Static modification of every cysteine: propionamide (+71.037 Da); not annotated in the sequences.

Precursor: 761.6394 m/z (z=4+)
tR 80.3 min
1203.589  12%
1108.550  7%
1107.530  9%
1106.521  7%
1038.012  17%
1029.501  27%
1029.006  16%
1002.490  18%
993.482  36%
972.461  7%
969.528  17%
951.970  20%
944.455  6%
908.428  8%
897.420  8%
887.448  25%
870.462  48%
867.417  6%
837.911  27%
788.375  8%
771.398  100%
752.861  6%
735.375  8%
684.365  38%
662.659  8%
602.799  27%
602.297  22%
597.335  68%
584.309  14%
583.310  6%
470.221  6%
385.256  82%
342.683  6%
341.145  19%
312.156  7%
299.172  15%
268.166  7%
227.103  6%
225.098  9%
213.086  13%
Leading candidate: IGPSEVENALMEHPAVVETAVVSSPDPIR
Probability: 99%
Molecular formula: C132H215N35O45S
Calculated mass: 3042.5332 Da
Precursor mass error: -1.5 ppm
Observed mass: 3042.528 Da
Labelled peaks: y_7+ 771.398; y_3+ 385.256; y_5+ 597.335; y_8+ 870.462; y_6+ 684.365; b_10-NH3+ 993.482; b_20-NH3++ 1029.501; b_16++ 837.911; b_17++ 887.448; b_18++ 951.970; b_19++ 1002.490; b_20++ 1038.012; y_9+ 969.528; b_20-H2O++ 1029.006; y_5++ 299.172; internal PD 213.086; b_15++ 788.375; b_9+ 897.420; b_3+ 268.166; y_6++ 342.683; b_14++ 752.861; b_6+ 583.310

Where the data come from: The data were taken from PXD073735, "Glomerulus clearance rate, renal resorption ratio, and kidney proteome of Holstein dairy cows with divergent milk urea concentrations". Sample from Bos taurus. Recorded for this sample: strain: German Holstein; material: kidney cortex and medulla; medium: total mixed ration, 15% crude protein. The digesting enzyme was trypsin. MS instrument: Q Exactive HF.